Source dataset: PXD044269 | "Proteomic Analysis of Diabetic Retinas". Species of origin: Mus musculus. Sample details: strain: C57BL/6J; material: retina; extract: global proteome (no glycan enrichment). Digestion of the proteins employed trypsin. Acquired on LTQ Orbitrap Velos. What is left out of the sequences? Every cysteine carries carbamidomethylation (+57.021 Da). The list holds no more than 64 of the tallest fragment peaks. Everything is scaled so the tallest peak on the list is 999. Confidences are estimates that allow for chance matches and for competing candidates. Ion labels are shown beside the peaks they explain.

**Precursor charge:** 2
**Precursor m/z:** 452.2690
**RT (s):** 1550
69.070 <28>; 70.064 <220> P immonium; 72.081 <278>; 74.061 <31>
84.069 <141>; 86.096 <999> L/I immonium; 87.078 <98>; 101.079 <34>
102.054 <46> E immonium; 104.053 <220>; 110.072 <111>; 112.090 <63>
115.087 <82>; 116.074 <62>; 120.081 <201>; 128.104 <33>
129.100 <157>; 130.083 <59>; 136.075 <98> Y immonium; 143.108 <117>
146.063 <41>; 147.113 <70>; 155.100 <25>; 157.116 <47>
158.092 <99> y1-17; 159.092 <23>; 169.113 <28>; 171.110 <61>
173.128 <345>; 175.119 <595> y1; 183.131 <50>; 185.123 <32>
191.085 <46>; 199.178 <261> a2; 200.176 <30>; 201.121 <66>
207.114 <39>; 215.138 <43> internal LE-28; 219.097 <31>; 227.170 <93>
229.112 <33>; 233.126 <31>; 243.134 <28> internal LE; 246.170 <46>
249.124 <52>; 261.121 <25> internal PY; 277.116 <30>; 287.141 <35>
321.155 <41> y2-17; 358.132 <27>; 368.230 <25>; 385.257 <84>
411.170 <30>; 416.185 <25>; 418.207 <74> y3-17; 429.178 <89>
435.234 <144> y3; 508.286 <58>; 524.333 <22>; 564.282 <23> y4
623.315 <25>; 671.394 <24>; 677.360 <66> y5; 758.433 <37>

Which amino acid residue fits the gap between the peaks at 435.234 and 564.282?
The spacing comes out at 129.048. That corresponds to glutamate (E), residue mass 129.043.

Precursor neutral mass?
The expression (m/z − 1.00728) × 2 evaluates to 902.523 Da.

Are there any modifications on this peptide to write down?
No modifications to list.

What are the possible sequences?
#1 ILLEPYR	almost certain, 98%

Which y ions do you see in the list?
y1, y3, y4 and y5.